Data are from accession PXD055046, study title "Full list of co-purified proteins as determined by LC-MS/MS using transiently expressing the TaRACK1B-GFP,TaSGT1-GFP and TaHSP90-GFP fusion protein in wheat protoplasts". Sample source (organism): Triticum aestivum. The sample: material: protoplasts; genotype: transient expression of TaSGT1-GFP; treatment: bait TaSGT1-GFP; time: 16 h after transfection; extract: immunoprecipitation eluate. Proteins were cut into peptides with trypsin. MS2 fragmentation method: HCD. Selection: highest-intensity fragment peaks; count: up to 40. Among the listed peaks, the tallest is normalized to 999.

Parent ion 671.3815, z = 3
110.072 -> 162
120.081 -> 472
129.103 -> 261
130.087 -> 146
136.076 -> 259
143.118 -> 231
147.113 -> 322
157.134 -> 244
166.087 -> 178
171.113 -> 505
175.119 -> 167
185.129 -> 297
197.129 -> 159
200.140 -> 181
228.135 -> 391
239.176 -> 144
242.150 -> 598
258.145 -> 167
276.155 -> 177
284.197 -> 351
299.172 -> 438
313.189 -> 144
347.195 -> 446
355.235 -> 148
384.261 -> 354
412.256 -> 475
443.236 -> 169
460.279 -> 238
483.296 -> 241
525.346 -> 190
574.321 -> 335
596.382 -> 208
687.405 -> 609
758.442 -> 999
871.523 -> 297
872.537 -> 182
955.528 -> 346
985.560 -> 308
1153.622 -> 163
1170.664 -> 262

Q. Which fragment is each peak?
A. {"147.11": "y1 +K", "276.16": "y2 +E", "347.20": "y3 +A", "460.28": "y4 +I", "574.32": "y5 +N", "687.41": "y6 +L", "758.44": "y7 +A", "871.52": "y8 +L", "171.11": "b2 +IG", "284.20": "b3 +L", "355.24": "b4 +A", "412.26": "b5 +G", "525.35": "b6 +L", "596.38": "b7 +A", "129.10": "y1-H2O", "130.09": "y1-NH3", "258.15": "y2-H2O", "1153.62": "y11-NH3", "143.12": "a2", "384.26": "a5", "157.13": "int. LA-CO", "185.13": "int. LA", "200.14": "int. NL-CO", "228.14": "int. NL", "242.15": "int. GLA", "299.17": "int. NLA", "313.19": "int. AGLA"}

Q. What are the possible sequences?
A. IGLAGLAVM[Oxidation]GQNLALNIAEK, very high, 99%

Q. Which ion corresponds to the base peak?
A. The peak at m/z 758.442 is the ion y7, which here means the last 7 residues (ALNIAEK), charge 1+.

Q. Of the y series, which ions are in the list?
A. y1, y2, y3, y4, y5, y6, y7 and y8.

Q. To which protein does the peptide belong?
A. 6-phosphogluconate dehydrogenase, decarboxylating (A0A3B6I6K2), residues 31 to 50 (other genes whose proteins hold it: 5).

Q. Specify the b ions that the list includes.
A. b2, b3, b4, b5, b6 and b7.